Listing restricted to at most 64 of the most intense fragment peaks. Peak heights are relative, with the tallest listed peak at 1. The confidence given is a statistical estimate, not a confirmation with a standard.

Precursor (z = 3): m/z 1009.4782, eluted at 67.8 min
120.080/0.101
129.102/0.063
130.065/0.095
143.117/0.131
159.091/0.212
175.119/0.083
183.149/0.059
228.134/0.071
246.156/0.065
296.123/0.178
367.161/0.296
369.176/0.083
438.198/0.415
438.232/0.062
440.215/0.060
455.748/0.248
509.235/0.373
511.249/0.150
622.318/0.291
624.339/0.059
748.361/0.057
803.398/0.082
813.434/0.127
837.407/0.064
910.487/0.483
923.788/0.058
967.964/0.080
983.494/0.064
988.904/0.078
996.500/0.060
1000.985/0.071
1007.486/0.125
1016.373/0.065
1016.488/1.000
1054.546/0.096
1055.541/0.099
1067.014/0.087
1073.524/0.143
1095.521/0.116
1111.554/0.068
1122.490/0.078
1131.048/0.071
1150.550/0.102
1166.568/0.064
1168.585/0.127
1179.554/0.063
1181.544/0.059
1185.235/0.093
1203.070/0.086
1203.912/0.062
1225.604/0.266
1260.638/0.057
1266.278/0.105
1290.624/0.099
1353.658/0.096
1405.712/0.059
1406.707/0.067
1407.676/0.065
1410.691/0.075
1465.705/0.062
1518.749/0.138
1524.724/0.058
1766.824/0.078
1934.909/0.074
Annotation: y1 +R = 175.119; y2 +A = 246.156; y8 = 813.434; y9 +P = 910.487; y9++ = 455.748; y11 +GS = 1054.546; y12 +G = 1111.554; y13 +G = 1168.585; y14 +G = 1225.604; y16 +GA = 1353.658; y17 +G = 1410.691; y19 +GG = 1524.724; y23 = 1766.824; y25 +PA = 1934.909; y25++ = 967.964; y26++ +P = 1016.488; y27++ +T = 1067.014; y28++ +G = 1095.521; y29++ +A = 1131.048; y26-H2O++ = 1007.486; y30-H2O++ = 1150.550; immonium W = 159.091; y11 iso1 = 1055.541
Assignment: AAAAAALS[+79.9663]GAGTPPAGGGAGGGGAGGGGSPPGGWAVAR via the M+2 peak
Conf.: probable, 85%
Elemental formula: C124H195N42O45P; Share of listed intensity explained: 47%; Cleavages seen: 17 of 37; Taxon: Homo sapiens; Measured neutral mass: 3025.413 Da (M+2 peak); Residues whose order the peaks leave open: A1-G9, P14-A15, G16-A19, G23-A24, G28-S29, P31-V36

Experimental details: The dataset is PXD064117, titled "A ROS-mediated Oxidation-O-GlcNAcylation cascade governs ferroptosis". The sample was taken from Homo sapiens. The sample: material: immunoprecipitated FOXK2 protein; extract: FOXK2 immunoprecipitation, S-Trap digest. The digesting enzyme was trypsin. The instrument in this experiment was Orbitrap Fusion Lumos; ions were fragmented by HCD.